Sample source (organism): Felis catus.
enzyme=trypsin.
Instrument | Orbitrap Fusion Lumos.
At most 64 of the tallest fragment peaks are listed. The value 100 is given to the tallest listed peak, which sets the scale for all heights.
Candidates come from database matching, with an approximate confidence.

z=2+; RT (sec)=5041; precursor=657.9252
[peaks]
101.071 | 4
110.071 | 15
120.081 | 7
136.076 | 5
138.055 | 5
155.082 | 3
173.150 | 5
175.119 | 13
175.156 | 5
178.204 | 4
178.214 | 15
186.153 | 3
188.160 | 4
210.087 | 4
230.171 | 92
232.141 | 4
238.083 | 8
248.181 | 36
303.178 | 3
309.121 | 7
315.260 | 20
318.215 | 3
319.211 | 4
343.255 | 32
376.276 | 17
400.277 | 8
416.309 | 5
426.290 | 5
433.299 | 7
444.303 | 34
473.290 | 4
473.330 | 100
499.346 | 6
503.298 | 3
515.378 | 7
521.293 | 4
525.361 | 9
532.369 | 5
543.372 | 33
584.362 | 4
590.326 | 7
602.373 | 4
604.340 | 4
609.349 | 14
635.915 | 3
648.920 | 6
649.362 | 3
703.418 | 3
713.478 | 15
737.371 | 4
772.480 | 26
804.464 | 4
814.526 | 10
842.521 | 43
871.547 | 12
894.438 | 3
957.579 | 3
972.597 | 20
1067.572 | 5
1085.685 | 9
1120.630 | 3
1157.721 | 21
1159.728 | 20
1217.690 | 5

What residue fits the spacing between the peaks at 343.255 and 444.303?
Measured gap 101.048 versus residue mass 101.048: a match to threonine (T).

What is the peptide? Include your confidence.
(tmt)-LTVLGQ(deam)PK(tmt)
ID confidence: very strong

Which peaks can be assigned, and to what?
  230.171 cleaved tag
  315.260 a1
  343.255 b1
  376.276 y1
  416.309 a2
  426.290 b2-H2O
  444.303 b2
  473.330 y2
  515.378 a3
  525.361 b3-H2O
  543.372 b3
  584.362 y3-H2O
  602.373 y3
  648.920 prec-H2O++
  713.478 b5
  772.480 y5
  814.526 a6
  842.521 b6
  871.547 y6
  972.597 y7

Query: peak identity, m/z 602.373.
m/z 602.373 = y3; the last 3 residues (QPK), charge 1+.

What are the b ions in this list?
b1, b2, b3, b5 and b6.